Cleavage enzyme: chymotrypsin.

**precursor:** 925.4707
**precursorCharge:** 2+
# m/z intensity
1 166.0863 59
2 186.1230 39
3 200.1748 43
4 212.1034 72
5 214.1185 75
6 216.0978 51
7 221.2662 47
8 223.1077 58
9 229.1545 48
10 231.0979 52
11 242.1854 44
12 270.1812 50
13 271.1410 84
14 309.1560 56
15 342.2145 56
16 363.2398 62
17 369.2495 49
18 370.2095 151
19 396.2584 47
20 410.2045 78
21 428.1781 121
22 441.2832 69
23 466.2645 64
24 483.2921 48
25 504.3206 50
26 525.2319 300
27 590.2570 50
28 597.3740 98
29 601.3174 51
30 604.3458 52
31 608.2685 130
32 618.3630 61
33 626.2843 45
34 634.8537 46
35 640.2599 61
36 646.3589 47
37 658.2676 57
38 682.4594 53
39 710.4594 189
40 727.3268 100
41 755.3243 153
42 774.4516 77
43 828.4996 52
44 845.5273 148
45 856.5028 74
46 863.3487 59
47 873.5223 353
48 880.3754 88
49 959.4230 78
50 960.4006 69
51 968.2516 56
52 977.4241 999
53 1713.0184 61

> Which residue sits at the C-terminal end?
Phenylalanine (F)

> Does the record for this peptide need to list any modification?
Nope.

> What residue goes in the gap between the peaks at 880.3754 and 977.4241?
The separation is 97.0487, consistent with proline (P) at residue mass 97.0528.

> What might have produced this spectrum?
{"KVNVGVLYPPNTDTEGF": 0.99}

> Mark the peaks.
| m/z | ion |
|---|---|
| 166.0863 | y1 |
| 186.1230 | internal VN-CO |
| 200.1748 | a2 |
| 212.1034 | internal PN |
| 214.1185 | internal VN |
| 216.0978 | internal NT |
| 223.1077 | y2 |
| 231.0979 | internal TE |
| 270.1812 | internal GVL |
| 271.1410 | internal NVG |
| 309.1560 | internal PPN |
| 342.2145 | b3 |
| 369.2495 | internal VGVL |
| 370.2095 | internal VNVG |
| 410.2045 | internal PPNT |
| 428.1781 | internal PNTD |
| 441.2832 | b4 |
| 525.2319 | internal PPNTD |
| 597.3740 | b6 |
| 626.2843 | internal PPNTDT |
| 658.2676 | internal PNTDTE |
| 682.4594 | a7 |
| 710.4594 | b7 |
| 845.5273 | a8 |
| 856.5028 | b8-NH3 |
| 863.3487 | y8-NH3 |
| 873.5223 | b8 |
| 880.3754 | y8 |
| 960.4006 | y9-NH3 |
| 977.4241 | y9 |